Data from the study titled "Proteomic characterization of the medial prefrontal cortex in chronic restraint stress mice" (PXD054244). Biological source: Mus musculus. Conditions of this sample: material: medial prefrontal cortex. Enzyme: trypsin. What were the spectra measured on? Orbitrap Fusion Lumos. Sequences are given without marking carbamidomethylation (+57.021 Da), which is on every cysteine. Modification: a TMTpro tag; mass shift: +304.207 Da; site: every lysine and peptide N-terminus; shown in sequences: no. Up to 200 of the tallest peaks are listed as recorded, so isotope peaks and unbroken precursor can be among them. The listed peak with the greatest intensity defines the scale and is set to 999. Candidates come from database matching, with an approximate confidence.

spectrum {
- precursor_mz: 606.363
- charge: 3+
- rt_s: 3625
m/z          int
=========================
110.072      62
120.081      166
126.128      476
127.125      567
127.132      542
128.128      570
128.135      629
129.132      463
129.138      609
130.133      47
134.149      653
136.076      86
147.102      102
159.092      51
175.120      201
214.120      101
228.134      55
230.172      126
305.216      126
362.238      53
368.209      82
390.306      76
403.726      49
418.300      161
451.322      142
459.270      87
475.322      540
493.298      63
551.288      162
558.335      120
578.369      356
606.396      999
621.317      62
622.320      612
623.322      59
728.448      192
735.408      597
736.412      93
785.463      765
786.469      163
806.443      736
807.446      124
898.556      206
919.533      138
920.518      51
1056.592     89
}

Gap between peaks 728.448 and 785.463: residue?
The observed gap, 57.015, agrees with the residue mass of glycine (G), 57.021.

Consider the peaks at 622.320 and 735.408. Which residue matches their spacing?
That is a gap of 113.088, so it matches leucine or isoleucine (L/I) (residue mass 113.084).

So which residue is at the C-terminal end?
Arginine (R).

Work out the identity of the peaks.
175.120: y1 +R
459.270: y4 +NVA
558.335: y5 +V
728.448: y7 +GL
785.463: y8 +G
898.556: y9 +L
551.288: b2 +MD
622.320: b3 +A
735.408: b4 +L
806.443: b5 +A
919.533: b6 +L
214.120: VN internal
228.134: LGG internal
305.216: tag ion
126.128: reporter
127.125: reporter
127.132: reporter
128.128: reporter
128.135: reporter
129.132: reporter
129.138: reporter
130.133: reporter
134.149: reporter
623.322: b3 13C
736.412: b4 13C
786.469: y8 13C
807.446: b5 13C

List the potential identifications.
1. MDALALLGGLVNVAR: 99%

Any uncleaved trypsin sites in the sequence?
No, none.